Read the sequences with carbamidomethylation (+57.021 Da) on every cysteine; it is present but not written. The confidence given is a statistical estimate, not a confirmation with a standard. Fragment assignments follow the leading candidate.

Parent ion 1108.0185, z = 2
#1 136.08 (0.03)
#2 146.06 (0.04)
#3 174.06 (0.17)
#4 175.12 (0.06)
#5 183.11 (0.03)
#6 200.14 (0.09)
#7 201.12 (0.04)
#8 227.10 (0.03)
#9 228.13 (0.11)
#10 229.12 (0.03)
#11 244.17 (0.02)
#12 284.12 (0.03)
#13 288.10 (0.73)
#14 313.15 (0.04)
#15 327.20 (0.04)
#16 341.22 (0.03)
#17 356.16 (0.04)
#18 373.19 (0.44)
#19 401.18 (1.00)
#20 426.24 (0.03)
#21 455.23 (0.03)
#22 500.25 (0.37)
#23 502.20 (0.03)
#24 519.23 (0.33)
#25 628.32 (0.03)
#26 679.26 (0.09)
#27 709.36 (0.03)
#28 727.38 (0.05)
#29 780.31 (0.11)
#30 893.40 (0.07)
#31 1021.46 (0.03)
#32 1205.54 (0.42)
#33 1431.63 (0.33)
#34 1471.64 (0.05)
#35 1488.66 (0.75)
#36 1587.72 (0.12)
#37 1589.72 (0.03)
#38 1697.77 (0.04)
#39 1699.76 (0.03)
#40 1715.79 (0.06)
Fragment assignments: 175.12: y1+; 519.23: y4+; 679.26: y5+; 780.31: y6+; 893.40: y7+; 1021.46: y8+; 1205.54: y10+; 1431.63: y12+; 1488.66: y13+; 1587.72: y14+; 1715.79: y15+; 174.06: b1+; 288.10: b2+; 401.18: b3+; 500.25: b4+; 727.38: b6+; 1471.64: y13-NH3+; 1697.77: y15-H2O+; 146.06: a1+; 373.19: a3+; 200.14: internal NI-CO; 227.10: internal PE; 228.13: internal NI; 284.12: internal GPE; 313.15: internal PSQ; 327.20: internal NIV; 341.22: internal IVQ; 426.24: internal PSQI
Best hit: [+42.0106]-MNIVQVGPEPSQITCPSCR
Probability correct: 99%
Mods: acetylation on the N-terminus | Formula: C91H151N27O31S3 | Explained intensity: 94% | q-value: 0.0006 | Source protein: Lipopolysaccharide-induced tumor necrosis factor-alpha factor homolog (LOC118263909, A0A2H1WAD5) | Protein's organism: Spodoptera frugiperda | Precursor neutral mass: 2214.022 Da | Stretches of unproven order: P8-E9, P10-S11, P16-C18

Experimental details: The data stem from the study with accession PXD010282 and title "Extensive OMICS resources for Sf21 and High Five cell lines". Species listed for the study: Spodoptera frugiperda and Trichoplusia ni. Experimental condition: strain: Sf21; material: cells; extract: tryptic peptides, high pH reversed-phase prefractionated; method: MaxQuant Andromeda peak list, HCD FTMS. Digest: trypsin. Multiply charged fragments may be listed at their singly charged m/z, since the data were charge-deconvoluted.